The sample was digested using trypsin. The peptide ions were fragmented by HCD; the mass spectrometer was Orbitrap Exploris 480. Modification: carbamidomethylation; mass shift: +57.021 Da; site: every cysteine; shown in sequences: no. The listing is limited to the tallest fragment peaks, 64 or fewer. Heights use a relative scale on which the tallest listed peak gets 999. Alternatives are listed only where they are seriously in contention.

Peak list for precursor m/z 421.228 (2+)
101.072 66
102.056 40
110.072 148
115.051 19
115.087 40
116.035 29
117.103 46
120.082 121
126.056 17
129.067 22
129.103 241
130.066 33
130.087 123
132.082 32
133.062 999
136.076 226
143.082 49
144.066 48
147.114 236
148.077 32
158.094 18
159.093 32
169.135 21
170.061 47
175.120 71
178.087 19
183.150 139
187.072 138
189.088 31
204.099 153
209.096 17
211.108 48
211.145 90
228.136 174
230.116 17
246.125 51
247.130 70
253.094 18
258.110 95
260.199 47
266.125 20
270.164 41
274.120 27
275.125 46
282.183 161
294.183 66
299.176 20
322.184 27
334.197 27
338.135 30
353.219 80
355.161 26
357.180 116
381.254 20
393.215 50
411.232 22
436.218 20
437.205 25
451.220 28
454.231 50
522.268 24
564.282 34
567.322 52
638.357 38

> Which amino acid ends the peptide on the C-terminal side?
Asparagine (N)

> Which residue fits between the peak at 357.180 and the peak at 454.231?
The separation is 97.051, consistent with proline (P) at residue mass 97.053.

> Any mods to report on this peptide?
No reportable modification.

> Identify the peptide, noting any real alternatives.
VQEPIAAN, 98%

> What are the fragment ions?
y1: 133.062
b2: 228.136
int(PIA): 282.183
y2: 204.099
y2-NH3: 187.072
b3: 357.180
y3-NH3: 258.110
int(PIAA): 353.219
imm Q: 101.072
b5: 567.322
b4: 454.231
b2-NH3: 211.108
imm E: 102.056
b6: 638.357
y1-NH3: 116.035
int(QEP): 355.161
b4-NH3: 437.205
b4-H2O: 436.218
y1-H2O: 115.051

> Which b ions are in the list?
b2, b3, b4, b5 and b6.